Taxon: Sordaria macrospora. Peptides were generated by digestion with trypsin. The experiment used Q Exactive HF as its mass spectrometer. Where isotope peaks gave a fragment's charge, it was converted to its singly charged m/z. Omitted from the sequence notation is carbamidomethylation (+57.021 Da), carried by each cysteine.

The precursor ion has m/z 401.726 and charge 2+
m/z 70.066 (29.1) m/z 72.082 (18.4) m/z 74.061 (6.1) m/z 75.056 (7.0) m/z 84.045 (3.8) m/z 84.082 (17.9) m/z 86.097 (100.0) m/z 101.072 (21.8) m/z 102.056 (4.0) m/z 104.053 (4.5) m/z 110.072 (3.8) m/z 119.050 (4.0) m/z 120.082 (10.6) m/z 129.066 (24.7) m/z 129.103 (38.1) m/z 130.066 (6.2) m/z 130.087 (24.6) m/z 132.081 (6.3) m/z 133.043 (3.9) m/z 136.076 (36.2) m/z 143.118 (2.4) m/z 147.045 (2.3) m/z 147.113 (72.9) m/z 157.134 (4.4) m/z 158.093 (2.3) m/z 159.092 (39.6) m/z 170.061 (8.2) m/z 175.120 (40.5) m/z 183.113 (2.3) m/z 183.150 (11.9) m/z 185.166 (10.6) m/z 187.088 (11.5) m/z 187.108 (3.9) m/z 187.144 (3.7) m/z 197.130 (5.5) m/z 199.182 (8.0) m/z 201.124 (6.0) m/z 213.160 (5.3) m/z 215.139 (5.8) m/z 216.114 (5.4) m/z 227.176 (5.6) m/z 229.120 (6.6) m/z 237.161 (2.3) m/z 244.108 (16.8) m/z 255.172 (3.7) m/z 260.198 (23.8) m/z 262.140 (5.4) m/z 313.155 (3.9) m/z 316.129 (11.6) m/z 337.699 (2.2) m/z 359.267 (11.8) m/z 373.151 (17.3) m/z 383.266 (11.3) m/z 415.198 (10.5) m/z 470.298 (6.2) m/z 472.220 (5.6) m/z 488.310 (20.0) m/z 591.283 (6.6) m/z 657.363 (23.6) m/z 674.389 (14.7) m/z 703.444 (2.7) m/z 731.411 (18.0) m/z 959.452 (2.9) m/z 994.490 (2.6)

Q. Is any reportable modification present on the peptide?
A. No reportable modification.

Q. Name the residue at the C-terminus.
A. Residue: lysine (K).

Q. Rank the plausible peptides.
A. AGWEVIK
How sure: high

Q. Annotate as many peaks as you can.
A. 147.113 y1; 260.198 y2; 359.267 y3; 488.310 y4; 674.389 y5; 337.699 y5^2; 731.411 y6; 129.066 b2; 129.103 y1-H2O; 130.087 y1-NH3; 470.298 y4-H2O; 657.363 y5-NH3; 101.072 a2; 185.166 VI-CO internal; 201.124 EV-CO internal; 213.160 VI internal; 216.114 GW-CO internal; 229.120 EV internal; 244.108 GW internal; 316.129 WE internal; 373.151 GWE internal; 415.198 WEV internal; 472.220 GWEV internal; 72.082 immonium V; 84.045 immonium E-H2O; 84.082 immonium K-NH3; 86.097 immonium L/I; 102.056 immonium E; 159.092 immonium W